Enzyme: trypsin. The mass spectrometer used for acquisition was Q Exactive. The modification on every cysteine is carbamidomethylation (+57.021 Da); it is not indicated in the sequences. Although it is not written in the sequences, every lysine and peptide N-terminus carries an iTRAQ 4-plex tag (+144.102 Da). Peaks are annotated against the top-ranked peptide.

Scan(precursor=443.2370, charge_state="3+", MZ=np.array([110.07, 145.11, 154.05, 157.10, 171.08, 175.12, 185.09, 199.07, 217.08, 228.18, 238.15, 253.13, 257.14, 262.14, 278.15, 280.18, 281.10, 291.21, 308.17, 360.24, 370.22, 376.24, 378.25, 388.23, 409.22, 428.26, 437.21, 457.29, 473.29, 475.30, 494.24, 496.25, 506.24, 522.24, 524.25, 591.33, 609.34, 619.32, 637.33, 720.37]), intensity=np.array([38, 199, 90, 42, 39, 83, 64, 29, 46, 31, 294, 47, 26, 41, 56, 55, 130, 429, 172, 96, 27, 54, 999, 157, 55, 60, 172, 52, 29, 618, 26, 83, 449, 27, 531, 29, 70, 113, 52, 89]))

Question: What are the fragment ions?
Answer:
291.21	y1
378.25	y2
475.30	y3
238.15	y3^2
308.17	b1
437.21	b2
524.25	b3
637.33	b4
360.24	y2-18
457.29	y3-18
506.24	b3-18
619.32	b4-18
720.37	b5-18
280.18	a1
409.22	a2
496.25	a3
609.34	a4
157.10	internal PS-28
185.09	internal PS
199.07	internal ES-18
217.08	internal ES
145.11	tag ion

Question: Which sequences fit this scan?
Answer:
  YESLTDPSK	99%